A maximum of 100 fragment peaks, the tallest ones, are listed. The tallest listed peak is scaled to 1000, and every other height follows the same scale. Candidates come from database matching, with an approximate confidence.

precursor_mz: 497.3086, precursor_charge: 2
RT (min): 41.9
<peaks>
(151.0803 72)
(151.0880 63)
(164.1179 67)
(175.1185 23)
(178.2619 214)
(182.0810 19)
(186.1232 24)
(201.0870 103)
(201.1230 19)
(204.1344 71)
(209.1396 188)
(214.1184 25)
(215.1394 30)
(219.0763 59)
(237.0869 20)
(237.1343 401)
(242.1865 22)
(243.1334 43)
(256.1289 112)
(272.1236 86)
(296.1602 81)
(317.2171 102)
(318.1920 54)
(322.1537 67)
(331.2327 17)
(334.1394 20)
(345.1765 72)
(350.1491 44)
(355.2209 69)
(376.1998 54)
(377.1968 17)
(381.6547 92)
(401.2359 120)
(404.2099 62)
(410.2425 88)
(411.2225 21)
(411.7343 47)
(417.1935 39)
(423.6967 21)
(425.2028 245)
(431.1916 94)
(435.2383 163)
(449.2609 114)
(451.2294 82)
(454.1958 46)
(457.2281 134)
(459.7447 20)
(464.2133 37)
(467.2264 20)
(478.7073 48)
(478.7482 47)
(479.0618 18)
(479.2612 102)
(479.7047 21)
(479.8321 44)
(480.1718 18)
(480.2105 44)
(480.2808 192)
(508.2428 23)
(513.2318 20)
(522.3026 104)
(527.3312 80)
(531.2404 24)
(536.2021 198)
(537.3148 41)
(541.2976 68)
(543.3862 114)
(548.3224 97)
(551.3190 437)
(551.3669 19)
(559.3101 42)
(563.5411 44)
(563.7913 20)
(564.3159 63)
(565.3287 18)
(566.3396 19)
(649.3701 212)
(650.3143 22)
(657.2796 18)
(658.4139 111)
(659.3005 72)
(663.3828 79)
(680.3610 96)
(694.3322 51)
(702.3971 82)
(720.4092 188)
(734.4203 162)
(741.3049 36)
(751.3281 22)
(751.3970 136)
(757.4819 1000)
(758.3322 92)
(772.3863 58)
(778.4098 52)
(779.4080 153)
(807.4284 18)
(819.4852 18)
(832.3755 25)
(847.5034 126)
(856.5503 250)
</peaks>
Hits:
  HVVDIVALK 99%
Calculated monoisotopic mass: 992.6019 Da
Bond coverage: 8 of 8
From protein: U2 small nuclear ribonucleoprotein B'' (SNRPB2, P08579)
Position in protein: 36-44
Observed mass: 992.603 Da
Order not fixed by the main ion series: none
Peak identities: 757.4819 y(7); 237.1343 b(2); 856.5503 y(8); 209.1396 a(2); 734.4203 b(7); 847.5034 b(8); 543.3862 y(5); 658.4139 y(6); 451.2294 b(4); 663.3828 b(6); 564.3159 b(5); 318.1920 b(3)-H2O; 242.1865 y(2)-H2O; 331.2327 y(3)
Likely also present: EIAEAYLGK (2+, m/z 497.27): 204.1344 y(2); 243.1334 b(2); 317.2171 y(3); 480.2808 y(4); 551.3190 y(5); 680.3610 y(6); 751.3970 y(7)

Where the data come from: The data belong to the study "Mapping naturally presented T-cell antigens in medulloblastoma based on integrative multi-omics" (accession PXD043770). The sample originates from Homo sapiens. Recorded for this sample: material: brain tumor tissue; clinical group: medulloblastoma; extract: HLA class I immunoprecipitation (W6/32). No protease was used to prepare these peptides. MS/MS on Orbitrap Fusion Lumos, fragmentation by CID.